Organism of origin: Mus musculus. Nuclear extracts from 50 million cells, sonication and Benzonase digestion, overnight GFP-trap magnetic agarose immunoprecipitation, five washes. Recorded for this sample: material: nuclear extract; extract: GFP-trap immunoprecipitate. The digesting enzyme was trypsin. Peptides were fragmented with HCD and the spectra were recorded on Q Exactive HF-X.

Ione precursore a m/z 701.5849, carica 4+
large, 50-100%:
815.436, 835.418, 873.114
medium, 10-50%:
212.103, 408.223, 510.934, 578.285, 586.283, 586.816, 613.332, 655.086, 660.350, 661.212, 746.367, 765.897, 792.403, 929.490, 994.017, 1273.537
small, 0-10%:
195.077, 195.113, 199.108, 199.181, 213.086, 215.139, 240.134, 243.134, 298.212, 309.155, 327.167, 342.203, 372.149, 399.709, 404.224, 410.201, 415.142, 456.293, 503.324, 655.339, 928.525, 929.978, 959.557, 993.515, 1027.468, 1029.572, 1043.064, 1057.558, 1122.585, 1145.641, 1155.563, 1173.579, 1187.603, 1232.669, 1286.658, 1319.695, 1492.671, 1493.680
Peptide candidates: {"IKDQQPDSDMDPNSSGEGVNSVSIKR": "very likely, 90%"}
Modifications: none | Monoisotopic mass: 2802.3090 Da | Error: +0.5 ppm | Source protein: Transformation/transcription domain-associated protein (Trrap, Q80YV3) | Location: 721-746 | Species: Mus musculus | Precursor neutral mass: 2802.310 Da | Residues the ladder does not order: I1-Q5, P6-D9, M10-D11, P12-N13, G16-E17, G18-V22, S23-R26
Annotation: 503.324 [y(4)] | 510.934 [y(15)+++] | 613.332 [b(5)] | 660.350 [y(13)++] | 765.897 [y(15)++] | 959.557 [y(9)] | 1027.468 [b(9)] | 1145.641 [y(11)] | 1232.669 [y(12)] | 1273.537 [b(11)] | 1319.695 [y(13)]